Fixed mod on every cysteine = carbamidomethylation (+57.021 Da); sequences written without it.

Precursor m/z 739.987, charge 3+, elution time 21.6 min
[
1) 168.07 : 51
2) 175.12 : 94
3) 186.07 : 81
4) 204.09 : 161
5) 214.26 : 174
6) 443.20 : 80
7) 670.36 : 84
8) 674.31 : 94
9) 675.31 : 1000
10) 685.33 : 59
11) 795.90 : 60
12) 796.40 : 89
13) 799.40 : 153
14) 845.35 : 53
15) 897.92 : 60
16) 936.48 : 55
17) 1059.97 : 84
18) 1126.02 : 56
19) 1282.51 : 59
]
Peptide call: RGGGDIECYNCHETGHISR (90%)
Backbone bonds with an ion: 7 of 18; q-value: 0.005; Protein: CCHC-type domain-containing protein (DPMN_000110, A0A9D4RP81); Organism: Dreissena polymorpha; Order not shown by the fragments: R1-D5, I6-E7, Y9-C11, T14-S18
Labelled peaks:
y1 175.12
b5 443.20
y6 670.36
b7 685.33
y7 799.40
b8 845.35
y8 936.48
b11 1282.51

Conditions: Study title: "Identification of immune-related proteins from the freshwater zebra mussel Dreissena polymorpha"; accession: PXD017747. Species sampled: Dreissena polymorpha. Digestion of the proteins employed trypsin. Note that the instrument was Q Exactive HF.